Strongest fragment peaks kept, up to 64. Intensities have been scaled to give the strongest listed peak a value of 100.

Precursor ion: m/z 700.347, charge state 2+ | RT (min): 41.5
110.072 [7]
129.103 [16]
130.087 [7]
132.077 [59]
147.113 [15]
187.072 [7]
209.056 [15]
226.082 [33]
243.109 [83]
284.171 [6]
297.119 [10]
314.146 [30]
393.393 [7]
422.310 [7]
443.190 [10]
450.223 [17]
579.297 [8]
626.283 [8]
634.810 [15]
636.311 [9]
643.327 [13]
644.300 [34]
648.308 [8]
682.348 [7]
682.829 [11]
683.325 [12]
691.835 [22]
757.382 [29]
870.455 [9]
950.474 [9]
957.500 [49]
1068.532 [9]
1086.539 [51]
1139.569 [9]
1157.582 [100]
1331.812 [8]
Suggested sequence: NQAESLIH[+57.0215]SSEK [0.90]
Molecular formula: C57H94N18O23 | Calculated monoisotopic mass: 1398.6739 Da | Matched intensity: 79% | Cleavages seen: 9 of 11 | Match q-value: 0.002 | Order not fixed by the main ion series: S9-E11
Peak annotations: {"y1+": 147.113, "y4+": 450.223, "y5+": 644.300, "y6+": 757.382, "y7+": 870.455, "y8+": 957.500, "y9+": 1086.539, "y10+": 1157.582, "y10++": 579.297, "y11++": 643.327, "b2+": 243.109, "b3+": 314.146, "b4+": 443.190, "b8+": 950.474, "y1-H2O+": 129.103, "y1-NH3+": 130.087, "y9-H2O+": 1068.532, "y10-H2O+": 1139.569, "y11-NH3++": 634.810, "b2-NH3+": 226.082, "b3-NH3+": 297.119, "b6-NH3+": 626.283, "parent-NH3++": 691.835, "H immonium": 110.072}

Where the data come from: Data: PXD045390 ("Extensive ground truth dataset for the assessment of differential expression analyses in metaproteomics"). The proteins had been digested by trypsin. Instrument and fragmentation method: Orbitrap Exploris 480, HCD.